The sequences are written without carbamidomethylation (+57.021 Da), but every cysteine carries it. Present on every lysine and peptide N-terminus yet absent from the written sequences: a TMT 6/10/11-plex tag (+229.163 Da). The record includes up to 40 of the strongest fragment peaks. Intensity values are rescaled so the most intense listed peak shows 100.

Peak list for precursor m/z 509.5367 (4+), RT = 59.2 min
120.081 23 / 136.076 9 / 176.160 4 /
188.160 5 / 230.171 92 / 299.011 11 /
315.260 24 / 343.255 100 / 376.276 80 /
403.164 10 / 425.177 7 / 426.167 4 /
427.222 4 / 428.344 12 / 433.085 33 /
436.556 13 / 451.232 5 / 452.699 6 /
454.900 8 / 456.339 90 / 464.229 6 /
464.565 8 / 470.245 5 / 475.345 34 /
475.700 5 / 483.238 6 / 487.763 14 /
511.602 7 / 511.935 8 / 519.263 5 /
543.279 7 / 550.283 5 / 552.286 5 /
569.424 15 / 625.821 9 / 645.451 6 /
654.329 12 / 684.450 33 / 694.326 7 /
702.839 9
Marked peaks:
- 120.08: immonium F
- 136.08: immonium Y
- 230.17: whole tag
- 315.26: a1
- 343.26: b1
- 376.28: y1
- 428.34: a2
- 456.34: b2
- 475.35: y2
- 543.28: y7-H2O 2+
- 552.29: y7 2+
- 569.42: b3
- 625.82: y8 2+
- 645.45: y4
- 684.45: b4
Putative IDs:
- LLLDTFEYQGLVK, carrying a calcium ion in place of two protons (+37.947 Da) at an undetermined site - very likely
Protein match: Centromere protein V (Cenpv, Q9CXS4)
Protein positions: 112-124
Species: Mus musculus
Neutral mass: 2034.118 Da

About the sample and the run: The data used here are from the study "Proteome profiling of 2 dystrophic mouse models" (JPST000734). The sample was prepared from Mus musculus. Experimental condition: strain: C57BL/6 background; material: tibialis anterior muscle; health: mixed: healthy and Duchenne muscular dystrophy models; multiplexed genotypes: wild type, mdx, mdx52 (3 mice each); fraction: IEF fraction 43. The sample was digested using trypsin. Instrument: Q Exactive; fragmentation: HCD.